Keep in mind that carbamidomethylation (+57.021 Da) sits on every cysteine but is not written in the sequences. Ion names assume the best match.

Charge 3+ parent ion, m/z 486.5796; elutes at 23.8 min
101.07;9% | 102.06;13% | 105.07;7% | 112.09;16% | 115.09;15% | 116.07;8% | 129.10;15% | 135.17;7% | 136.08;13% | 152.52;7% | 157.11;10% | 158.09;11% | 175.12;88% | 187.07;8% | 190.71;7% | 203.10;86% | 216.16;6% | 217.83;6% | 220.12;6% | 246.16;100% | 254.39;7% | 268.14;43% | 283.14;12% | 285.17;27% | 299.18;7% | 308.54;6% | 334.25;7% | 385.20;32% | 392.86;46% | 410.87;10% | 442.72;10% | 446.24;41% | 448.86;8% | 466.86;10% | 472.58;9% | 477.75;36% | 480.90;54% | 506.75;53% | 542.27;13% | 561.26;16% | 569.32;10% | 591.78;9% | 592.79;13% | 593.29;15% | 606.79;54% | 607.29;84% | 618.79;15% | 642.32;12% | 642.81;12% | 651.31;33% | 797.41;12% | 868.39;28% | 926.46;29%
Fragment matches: 246.16: y2; 175.12: y1; 480.90: precursor-NH3(3+); 606.79: b10(2+); 506.75: b8(2+); 446.24: y4; 651.31: y11(2+); 385.20: b3; 561.26: y5; 112.09: imm. R-NH3; 542.27: b9(2+); 102.06: imm. E; 642.81: y11-NH3(2+); 642.32: b11(2+); 158.09: y1-NH3; 157.11: y1-H2O; 187.07: internal DA
Suggested sequence: RNNLNREDAEAR [secure, 99%]
Molecular formula: C56H96N24O22
Monoisotopic mass: 1456.7131 Da
Explained intensity: 47%
Cleavages seen: 7 of 11
Species: Mus musculus
Order not fixed by the main ion series: L4-E7

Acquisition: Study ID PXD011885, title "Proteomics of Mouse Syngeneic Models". The sample analysed here came from Mus musculus. The sample: strain: F9; tumor type: teratocarcinoma; extract: membrane-enriched fraction. Protein digestion was performed with trypsin. Spectra were recorded on Q Exactive using HCD fragmentation.